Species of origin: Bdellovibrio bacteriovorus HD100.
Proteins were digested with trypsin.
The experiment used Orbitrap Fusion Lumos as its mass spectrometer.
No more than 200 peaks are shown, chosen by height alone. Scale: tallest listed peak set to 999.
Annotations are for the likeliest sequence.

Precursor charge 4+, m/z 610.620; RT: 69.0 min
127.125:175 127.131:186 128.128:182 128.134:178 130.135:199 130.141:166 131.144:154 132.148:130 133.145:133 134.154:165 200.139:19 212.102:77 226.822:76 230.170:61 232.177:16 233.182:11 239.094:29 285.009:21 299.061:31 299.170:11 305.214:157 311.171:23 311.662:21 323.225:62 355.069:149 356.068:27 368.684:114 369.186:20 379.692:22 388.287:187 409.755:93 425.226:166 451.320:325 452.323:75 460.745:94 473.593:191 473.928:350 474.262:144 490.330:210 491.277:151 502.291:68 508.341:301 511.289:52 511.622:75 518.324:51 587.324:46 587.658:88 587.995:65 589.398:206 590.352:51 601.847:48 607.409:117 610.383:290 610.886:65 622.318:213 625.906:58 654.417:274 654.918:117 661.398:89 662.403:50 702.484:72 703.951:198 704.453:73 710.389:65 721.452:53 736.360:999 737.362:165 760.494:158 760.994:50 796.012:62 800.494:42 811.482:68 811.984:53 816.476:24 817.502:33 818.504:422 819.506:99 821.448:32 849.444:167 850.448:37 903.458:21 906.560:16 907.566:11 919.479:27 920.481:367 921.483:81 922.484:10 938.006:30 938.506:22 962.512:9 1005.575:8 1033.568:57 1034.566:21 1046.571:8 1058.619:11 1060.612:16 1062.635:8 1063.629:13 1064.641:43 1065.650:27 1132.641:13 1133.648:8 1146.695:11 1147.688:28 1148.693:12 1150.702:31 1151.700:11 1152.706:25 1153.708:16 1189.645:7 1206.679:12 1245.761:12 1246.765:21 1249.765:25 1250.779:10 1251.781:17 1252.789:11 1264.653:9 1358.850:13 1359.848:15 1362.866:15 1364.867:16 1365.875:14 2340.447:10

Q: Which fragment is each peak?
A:
451.320,y1 +K[TMTpro]
508.341,y2 +G
607.409,y3 +V
721.452,y4 +N
818.504,y5 +P
409.755,y5²⁺
625.906,y6²⁺ +K[TMTpro]
654.417,y7²⁺ +G
703.951,y8²⁺ +V
760.494,y9²⁺ +I
796.012,y10²⁺ +A
491.277,b2 +[TMTpro]-EG
622.318,b3 +M
736.360,b4 +N
849.444,b5 +I
920.481,b6 +A
1033.568,b7 +I
1132.641,b8 +V
1189.645,b9 +G
811.482,b10²⁺ +K[TMTpro]
490.330,y2-H2O
589.398,y3-H2O
903.458,b6-NH3
821.448,a5
1005.575,a7
212.102,int(PN)
299.170,int(NIA)
311.171,int(PNV)
702.484,int(IVGK[TMTpro])
305.214,whole tag
127.125,tag reporter
127.131,tag reporter
128.128,tag reporter
128.134,tag reporter
130.135,tag reporter
130.141,tag reporter
131.144,tag reporter
132.148,tag reporter
133.145,tag reporter
134.154,tag reporter
452.323,y1 iso1
654.918,y7²⁺ iso1
704.453,y8²⁺ iso1
737.362,b4 iso1
760.994,y9²⁺ iso1
811.984,b10²⁺ iso1
819.506,y5 iso1
850.448,b5 iso1
921.483,b6 iso1
922.484,b6 iso2
1034.566,b7 iso1
1133.648,b8 iso1

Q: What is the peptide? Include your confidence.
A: [TMTpro]-EGMNIAIVGK[TMTpro]PNVGK[TMTpro]
Confidence in the match: 0.99
Close rivals: none found

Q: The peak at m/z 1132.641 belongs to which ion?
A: Peak at m/z 1132.641, assigned b8: the first 8 residues (EGMNIAIV), charge 1+.

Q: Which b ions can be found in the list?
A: b2, b3, b4, b5, b6, b7, b8, b9 and b10.

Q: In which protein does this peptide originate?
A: GTPase Der (engA, Q6MLR3), residues 179 to 193.

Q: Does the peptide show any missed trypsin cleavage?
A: No missed sites.